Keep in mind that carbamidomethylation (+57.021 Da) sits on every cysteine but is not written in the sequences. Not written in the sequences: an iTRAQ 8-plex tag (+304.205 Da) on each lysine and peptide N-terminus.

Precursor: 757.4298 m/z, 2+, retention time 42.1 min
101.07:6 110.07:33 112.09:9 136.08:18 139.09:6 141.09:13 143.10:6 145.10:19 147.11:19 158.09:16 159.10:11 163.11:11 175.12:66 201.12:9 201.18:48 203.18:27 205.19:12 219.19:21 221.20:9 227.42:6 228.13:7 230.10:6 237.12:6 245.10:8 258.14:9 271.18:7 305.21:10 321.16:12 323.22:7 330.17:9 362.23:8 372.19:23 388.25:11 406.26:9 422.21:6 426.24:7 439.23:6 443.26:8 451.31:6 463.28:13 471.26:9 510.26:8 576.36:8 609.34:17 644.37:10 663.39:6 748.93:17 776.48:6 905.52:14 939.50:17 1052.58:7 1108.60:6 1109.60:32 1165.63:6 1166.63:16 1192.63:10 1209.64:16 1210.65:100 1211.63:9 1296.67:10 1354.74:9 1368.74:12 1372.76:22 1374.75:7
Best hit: TGLSLEVATYR
Match confidence: very high, 99%
Elemental formula: C60[13C]7H112N17[15N]O21; Calculated mass: 1512.8455 Da; Mass error: -0.3 ppm; Matched intensity: 30%; Cleavages seen: 9 of 10; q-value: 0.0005; Observed mass: 1512.845 Da; Order not fixed by the main ion series: T9-Y10
Peak identities:
* 175.12 = y1
* 136.08 = Y immonium
* 748.93 = p-NH3^2+
* 609.34 = y5
* 158.09 = y1-NH3
* 905.52 = b6
* 463.28 = b2
* 321.16 = y2-NH3
* 305.21 = cleaved tag
* 258.14 = internal-GLS
* 330.17 = internal-SLE
* 112.09 = R-NH3 immonium
* 406.26 = b1
* 576.36 = b3
* 510.26 = y4
* 426.24 = y7^2+
* 663.39 = b4
* 776.48 = b5
* 1108.60 = y10
* 422.21 = y3-NH3
* 439.23 = y3

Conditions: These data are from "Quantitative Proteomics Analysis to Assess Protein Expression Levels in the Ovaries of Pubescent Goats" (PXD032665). Taxon: Capra hircus. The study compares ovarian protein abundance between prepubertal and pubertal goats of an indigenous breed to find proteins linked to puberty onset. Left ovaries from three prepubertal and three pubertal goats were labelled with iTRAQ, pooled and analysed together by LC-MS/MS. Recorded for this sample: strain: Anhui white goat; material: ovary; itraq mix: prepubertal and pubertal ovaries. The proteins were cleaved with trypsin. Source instrument: Q Exactive HF.